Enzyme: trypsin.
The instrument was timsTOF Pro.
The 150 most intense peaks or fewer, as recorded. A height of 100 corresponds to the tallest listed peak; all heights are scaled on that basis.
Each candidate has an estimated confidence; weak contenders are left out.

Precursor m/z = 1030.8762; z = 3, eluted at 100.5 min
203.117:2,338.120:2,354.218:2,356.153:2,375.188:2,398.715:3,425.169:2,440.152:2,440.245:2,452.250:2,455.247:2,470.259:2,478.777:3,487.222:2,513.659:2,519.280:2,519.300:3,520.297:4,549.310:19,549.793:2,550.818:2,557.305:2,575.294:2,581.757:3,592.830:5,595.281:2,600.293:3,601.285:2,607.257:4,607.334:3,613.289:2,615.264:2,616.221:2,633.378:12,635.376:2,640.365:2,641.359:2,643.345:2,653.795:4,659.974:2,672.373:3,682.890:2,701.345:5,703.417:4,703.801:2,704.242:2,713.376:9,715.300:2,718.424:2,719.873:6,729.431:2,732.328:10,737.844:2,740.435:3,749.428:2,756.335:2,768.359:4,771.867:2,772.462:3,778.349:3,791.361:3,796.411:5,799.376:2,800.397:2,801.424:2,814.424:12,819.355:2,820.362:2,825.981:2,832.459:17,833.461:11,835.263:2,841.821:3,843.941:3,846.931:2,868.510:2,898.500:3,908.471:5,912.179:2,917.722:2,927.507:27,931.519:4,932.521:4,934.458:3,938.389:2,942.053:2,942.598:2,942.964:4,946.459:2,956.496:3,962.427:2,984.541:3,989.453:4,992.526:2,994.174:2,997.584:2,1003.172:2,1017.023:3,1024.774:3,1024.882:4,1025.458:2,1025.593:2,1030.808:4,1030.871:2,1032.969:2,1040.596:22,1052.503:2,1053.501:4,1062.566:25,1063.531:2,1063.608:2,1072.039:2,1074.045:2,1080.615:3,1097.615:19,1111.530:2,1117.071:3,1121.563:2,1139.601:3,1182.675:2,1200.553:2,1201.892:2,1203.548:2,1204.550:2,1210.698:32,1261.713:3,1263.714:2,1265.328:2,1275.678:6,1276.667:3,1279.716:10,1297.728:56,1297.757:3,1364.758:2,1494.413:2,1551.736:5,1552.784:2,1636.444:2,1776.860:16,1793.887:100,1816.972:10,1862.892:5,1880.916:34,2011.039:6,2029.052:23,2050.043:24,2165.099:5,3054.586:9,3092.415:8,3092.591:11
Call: LPGTATTATLIGLSPGSNYNVMVEALMGALK
Reliability: probable
Molecular formula: C136H228N34O43S2
Precursor error: -2.4 ppm
Protein match: Fibronectin (fn1b, A0A8C9ZX75)
Protein positions: 2231-2261
Residues the ladder does not order: L1-A5, T6-A8, P15-S17, N20-V21, A25-L26, M27-K31
Ion assignments:
| m/z | ion |
|---|---|
| 519.300 | y5 |
| 703.417 | y7 |
| 832.459 | y8 |
| 931.519 | y9 |
| 1062.566 | y10 |
| 1275.678 | y12 |
| 719.873 | y13++ |
| 1552.784 | y14 |
| 1793.887 | y17 |
| 1880.916 | y18 |
| 440.245 | b5 |
| 713.376 | b8 |
| 814.424 | b9 |
| 927.507 | b10 |
| 1040.596 | b11 |
| 1097.615 | b12 |
| 1210.698 | b13 |
| 1297.728 | b14 |
| 2029.052 | b21 |
| 1776.860 | y17-NH3 |
| 1862.892 | y18-H2O |
| 1017.023 | y20-H2O++ |
| 1074.045 | y21-NH3++ |
| 796.411 | b9-H2O |
| 1279.716 | b14-H2O |
| 2011.039 | b21-H2O |
| 1024.882 | p-H2O+++ |
| 1030.871 | p+++ |
| 356.153 | int PGSN |
| 375.188 | int TATT |
| 833.461 | y8 isotope |
| 932.521 | y9 isotope |